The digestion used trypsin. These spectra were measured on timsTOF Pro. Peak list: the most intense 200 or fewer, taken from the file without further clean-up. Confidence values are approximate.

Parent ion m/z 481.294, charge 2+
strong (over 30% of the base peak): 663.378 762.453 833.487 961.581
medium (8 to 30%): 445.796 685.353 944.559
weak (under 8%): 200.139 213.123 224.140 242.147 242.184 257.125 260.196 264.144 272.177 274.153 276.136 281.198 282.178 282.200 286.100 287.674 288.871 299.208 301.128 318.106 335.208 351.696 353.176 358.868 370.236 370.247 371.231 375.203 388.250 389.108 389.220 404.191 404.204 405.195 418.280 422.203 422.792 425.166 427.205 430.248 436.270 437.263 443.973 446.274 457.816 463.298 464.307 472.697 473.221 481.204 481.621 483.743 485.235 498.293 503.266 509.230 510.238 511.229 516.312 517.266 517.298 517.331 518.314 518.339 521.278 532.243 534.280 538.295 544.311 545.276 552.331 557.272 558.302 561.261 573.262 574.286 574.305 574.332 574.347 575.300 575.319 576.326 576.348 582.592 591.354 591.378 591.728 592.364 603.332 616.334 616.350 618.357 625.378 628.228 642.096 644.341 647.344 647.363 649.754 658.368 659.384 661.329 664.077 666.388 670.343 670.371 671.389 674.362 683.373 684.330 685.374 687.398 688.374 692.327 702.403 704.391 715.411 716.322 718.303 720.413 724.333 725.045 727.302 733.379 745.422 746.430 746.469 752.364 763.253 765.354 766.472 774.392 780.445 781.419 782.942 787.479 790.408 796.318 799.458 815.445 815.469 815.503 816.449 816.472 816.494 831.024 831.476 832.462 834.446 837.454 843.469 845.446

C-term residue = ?
The residue is lysine (K).

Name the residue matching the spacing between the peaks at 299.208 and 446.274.
Between the peaks lies a gap of 147.066, matching phenylalanine (F), for which the residue mass is 147.068.

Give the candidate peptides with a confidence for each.
#1 KAVFQQLK	near certain

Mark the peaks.
b(2)+ at 200.14; y(2)-H2O+ at 242.18; y(2)+ at 260.20; b(3)-H2O+ at 281.20; b(3)-NH3+ at 282.18; b(5)++ at 287.67; b(3)+ at 299.21; b(6)++ at 351.70; y(3)-NH3+ at 371.23; VFQ internal at 375.20; y(3)+ at 388.25; FQQ internal at 404.19; FQQ internal isotope at 405.20; a(4)+ at 418.28; b(4)+ at 446.27; y(4)+ at 516.31; b(5)+ at 574.33; y(5)+ at 663.38; b(6)-NH3+ at 685.35; b(6)+ at 702.40; y(6)-NH3+ at 745.42; y(6)+ at 762.45; a(7)+ at 787.48; b(7)+ at 815.47; b(7)+ isotope at 816.47; y(7)+ at 833.49; p+ at 961.58